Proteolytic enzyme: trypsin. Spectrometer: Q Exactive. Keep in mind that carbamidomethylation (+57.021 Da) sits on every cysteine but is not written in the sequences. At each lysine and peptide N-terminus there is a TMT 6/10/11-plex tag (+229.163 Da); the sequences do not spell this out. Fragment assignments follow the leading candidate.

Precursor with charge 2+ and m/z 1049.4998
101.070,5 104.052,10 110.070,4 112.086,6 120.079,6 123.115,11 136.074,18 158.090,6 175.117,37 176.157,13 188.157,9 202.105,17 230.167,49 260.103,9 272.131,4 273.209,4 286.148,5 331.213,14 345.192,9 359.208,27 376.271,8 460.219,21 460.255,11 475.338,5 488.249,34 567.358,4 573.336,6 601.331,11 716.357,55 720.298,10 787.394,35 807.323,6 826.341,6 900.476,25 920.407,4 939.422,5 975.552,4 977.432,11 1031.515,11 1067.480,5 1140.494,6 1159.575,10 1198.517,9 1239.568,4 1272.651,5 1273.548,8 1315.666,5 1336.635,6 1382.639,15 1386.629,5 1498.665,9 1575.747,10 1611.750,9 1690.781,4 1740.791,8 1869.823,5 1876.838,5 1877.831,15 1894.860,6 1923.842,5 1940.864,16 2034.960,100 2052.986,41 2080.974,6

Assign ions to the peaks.
y1 +R = 175.117, b1 +D = 345.192, b2 +D = 460.219, b4 +ME = 720.298, b5 +S = 807.323, b6 +L = 920.407, b7 +G = 977.432, b8 +Y = 1140.494, b9 +V = 1239.568, b14 = 1923.842, y1-NH3 = 158.090, y2-NH3 = 272.131, immonium M = 104.052, immonium R-NH3 = 112.086, immonium F = 120.079, immonium Y = 136.074, whole tag = 230.167

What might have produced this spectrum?
  DDMESLGYVLM(ox)YFNR (prob. 99%)

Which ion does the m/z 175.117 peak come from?
You are looking at y1 at m/z 175.117, which corresponds to the last residue (R), charge 1+.

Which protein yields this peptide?
Casein kinase I isoform alpha (NEMVEDRAFT_v1g161273, A7RPJ6), residues 204 to 218 (not unique: other genes encoding it, 1).

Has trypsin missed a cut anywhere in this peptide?
Zero missed sites.